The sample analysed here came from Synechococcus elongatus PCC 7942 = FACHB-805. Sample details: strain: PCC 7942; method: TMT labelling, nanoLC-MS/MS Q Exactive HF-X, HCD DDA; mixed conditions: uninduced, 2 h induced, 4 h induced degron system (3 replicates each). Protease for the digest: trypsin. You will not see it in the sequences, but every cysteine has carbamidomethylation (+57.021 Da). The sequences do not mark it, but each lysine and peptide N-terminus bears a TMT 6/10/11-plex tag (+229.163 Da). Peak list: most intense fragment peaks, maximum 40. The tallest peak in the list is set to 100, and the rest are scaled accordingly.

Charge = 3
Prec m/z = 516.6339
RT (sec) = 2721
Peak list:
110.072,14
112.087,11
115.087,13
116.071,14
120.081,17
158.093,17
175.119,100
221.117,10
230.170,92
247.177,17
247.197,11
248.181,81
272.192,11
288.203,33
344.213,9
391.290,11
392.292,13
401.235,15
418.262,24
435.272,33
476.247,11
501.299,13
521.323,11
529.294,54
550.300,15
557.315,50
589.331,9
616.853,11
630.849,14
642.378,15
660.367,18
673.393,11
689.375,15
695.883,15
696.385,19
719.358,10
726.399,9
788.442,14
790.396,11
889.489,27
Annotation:
- immonium R-NH3, 112.087
- immonium F, 120.081
- y1-NH3, 158.093
- y1, 175.119
- whole tag, 230.170
- y2, 288.203
- b1, 344.213
- b2, 401.235
- y3, 435.272
- a3, 501.299
- b3, 529.294
- y4, 550.300
- b8 2+, 557.315
- b9 2+, 630.849
- b4, 642.378
- y5-NH3, 689.375
- b5-NH3, 726.399
- y6-NH3, 788.442
- y7-NH3, 889.489
Assignment: NGQITVRDFIR
Est. probability: 0.99
Molecular formula: C65[13C]4H115N20[15N]O19
Theoretical neutral mass: 1546.8783 Da
Backbone bonds with an ion: 8 of 10
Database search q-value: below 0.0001
Organism: Synechococcus elongatus